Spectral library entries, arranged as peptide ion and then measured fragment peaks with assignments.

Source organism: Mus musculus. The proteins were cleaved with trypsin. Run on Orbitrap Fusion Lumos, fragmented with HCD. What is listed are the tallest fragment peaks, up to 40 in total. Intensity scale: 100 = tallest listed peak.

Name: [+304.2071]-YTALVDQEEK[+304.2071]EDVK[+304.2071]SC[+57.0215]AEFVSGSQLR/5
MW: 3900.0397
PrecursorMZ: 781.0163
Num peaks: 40
120.081 17 F immonium
175.119 10 y1
178.262 21
219.149 6
230.170 13
244.093 8 internal-DQ
305.214 14 cleaved tag
311.679 5
348.219 6
388.288 14
451.318 10
468.279 11 b1
551.315 6 b2-H2O
552.368 6
560.315 27 y5
569.326 17 b2
622.353 6 b3-H2O
640.363 67 b3
647.348 72 y6
651.438 6
681.886 5
725.452 6 a4
730.912 15
731.413 100
746.416 25 y7
753.447 73 b4
850.464 6
852.516 20 b5
854.476 7 b14^3
886.966 7 y13^2
893.483 24 y8
936.497 11 y14^2
967.543 14 b6
1003.532 10 b18^3
1015.532 7 b12^2
1017.522 8
1022.526 9 y9
1093.561 7 y10
1114.601 9
1306.702 12
Certainty: near certain